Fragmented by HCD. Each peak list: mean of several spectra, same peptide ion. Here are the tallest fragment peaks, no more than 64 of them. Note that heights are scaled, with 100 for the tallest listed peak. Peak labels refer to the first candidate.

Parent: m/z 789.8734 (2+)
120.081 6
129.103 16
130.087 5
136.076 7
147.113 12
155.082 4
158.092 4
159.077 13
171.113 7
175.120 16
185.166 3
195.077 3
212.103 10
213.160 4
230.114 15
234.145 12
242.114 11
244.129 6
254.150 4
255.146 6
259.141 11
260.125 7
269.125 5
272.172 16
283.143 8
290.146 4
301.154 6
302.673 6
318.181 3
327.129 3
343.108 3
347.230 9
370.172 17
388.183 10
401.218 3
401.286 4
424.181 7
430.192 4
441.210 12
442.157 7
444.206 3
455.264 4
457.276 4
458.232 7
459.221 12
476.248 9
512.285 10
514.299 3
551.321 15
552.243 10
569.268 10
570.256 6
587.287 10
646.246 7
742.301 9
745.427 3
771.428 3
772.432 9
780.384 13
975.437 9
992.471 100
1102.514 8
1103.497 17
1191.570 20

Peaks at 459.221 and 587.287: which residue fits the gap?
Measured gap 128.066 versus residue mass 128.059: a match to glutamine (Q).

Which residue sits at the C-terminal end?
K = lysine.

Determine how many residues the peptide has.
15 residues long.

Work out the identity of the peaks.
y1 +K (147.113), y2 +S (234.145), y3 +L (347.230), y5 +GF (551.321), y7 +ND (780.384), y9 +PD (992.471), y11 +AQ (1191.570), b2 +TG (159.077), b3 +T (260.125), b4 +Q (388.183), b5 +A (459.221), b6 +Q (587.287), y1-H2O (129.103), y1-NH3 (130.087), y9-NH3 (975.437), y10-H2O (1102.514), y10-NH3 (1103.497), b3-H2O (242.114), b4-H2O (370.172), b5-H2O (441.210), b6-H2O (569.268), b6-NH3 (570.256), TQ-H2O internal (212.103), TQ internal (230.114), TQA-H2O internal (283.143), TQA internal (301.154), GFL internal (318.181), PDN internal (327.129), PDND internal (442.157), PDNDGF internal (646.246), immonium F (120.081)

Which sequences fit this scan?
TGTQAQPDNDGFLSK
P(correct): 99%

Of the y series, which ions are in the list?
y1, y2, y3, y5, y7, y9 and y11.

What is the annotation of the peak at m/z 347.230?
m/z 347.230 is identified as y3, representing the last 3 residues (LSK), charge 1+.

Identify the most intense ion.
m/z 992.471 represents y9, namely the last 9 residues (PDNDGFLSK), charge 1+.